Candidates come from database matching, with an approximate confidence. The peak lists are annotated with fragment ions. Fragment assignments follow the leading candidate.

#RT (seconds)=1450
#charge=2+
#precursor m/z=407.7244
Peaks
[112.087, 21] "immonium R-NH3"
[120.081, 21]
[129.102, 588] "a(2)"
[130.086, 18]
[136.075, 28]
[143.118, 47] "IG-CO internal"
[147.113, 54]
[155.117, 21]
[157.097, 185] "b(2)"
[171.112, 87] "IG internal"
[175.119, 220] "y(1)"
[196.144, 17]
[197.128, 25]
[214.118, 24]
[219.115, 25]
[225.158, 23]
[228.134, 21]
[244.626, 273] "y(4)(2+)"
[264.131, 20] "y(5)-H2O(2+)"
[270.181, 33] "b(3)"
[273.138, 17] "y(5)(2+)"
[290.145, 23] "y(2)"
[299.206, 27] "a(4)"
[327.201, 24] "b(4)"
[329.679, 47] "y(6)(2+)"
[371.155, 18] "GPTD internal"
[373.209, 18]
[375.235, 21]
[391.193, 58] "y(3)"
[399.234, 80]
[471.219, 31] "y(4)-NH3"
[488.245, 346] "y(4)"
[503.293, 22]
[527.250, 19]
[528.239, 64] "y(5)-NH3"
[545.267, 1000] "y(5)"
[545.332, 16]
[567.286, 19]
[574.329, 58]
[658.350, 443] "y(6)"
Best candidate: GVIGPTDR [very high]
PTMs: none
Molecular formula: C34H59N11O12
Mass error: -0.3 ppm
Bond coverage: 6 of 7
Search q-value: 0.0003
Observed mass: 813.434 Da

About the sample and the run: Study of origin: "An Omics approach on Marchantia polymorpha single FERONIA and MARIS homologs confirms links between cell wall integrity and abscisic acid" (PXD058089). Sampled organism(s): Marchantia polymorpha. Conditions of this sample: run type: fraction series; material: thallus with rhizoids; pooled conditions: Tak-1, Tak-2, Mpfer-1, Mpmri-1; extract: strong cation exchange fractionation; fraction: SCX fraction 5. Enzyme: trypsin. Acquired on Q Exactive Plus with HCD.